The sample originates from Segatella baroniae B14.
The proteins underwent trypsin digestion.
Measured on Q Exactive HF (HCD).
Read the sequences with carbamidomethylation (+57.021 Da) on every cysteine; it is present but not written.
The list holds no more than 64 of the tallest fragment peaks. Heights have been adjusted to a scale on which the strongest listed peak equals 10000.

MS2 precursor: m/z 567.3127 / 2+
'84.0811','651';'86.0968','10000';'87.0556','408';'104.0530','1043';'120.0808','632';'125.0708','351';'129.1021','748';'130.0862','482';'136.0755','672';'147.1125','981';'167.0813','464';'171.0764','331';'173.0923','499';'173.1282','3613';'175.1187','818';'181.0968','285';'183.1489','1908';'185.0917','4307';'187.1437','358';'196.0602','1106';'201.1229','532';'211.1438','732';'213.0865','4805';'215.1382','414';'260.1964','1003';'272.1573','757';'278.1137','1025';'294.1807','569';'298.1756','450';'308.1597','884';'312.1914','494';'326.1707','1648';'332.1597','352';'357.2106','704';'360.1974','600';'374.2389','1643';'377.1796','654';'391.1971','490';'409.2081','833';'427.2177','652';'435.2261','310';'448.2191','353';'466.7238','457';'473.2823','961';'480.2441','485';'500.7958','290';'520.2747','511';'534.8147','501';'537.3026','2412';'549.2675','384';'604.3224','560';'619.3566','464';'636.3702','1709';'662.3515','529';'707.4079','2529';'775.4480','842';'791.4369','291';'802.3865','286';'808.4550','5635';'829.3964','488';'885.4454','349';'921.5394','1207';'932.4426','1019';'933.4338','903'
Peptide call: DPITAVYNLK
Conf.: high
Other possibilities: -
Elemental formula: C52H84N12O16
Monoisotopic mass: 1132.6128 Da
Error: -1.7 ppm
Share of listed intensity explained: 74%
From protein: HYDIN/VesB/CFA65-like Ig-like domain-containing protein (PBR_1633, D8DVM6)
Residues: 40-49
Observed mass: 1132.611 Da
Residues whose order the peaks leave open: D1-P2
Labelled peaks: 147.1125 = y1, 260.1964 = y2, 374.2389 = y3, 537.3026 = y4, 636.3702 = y5, 707.4079 = y6, 808.4550 = y7, 921.5394 = y8, 213.0865 = b2, 326.1707 = b3, 427.2177 = b4, 129.1021 = y1-H2O, 130.0862 = y1-NH3, 357.2106 = y3-NH3, 520.2747 = y4-NH3, 500.7958 = y9-H2O++, 308.1597 = b3-H2O, 409.2081 = b4-H2O, 480.2441 = b5-H2O, 185.0917 = a2, 298.1756 = a3, 173.0923 = internal-TA, 183.1489 = internal-PI-CO, 187.1437 = internal-IT-CO, 211.1438 = internal-PI, 215.1382 = internal-IT, 278.1137 = internal-YN, 294.1807 = internal-PIT-H2O, 312.1914 = internal-PIT, 377.1796 = internal-VYN, 391.1971 = internal-YNL, 435.2261 = internal-TAVY, 448.2191 = internal-AVYN, 84.0811 = immonium K-NH3, 86.0968 = immonium L/I, 87.0556 = immonium N, 136.0755 = immonium Y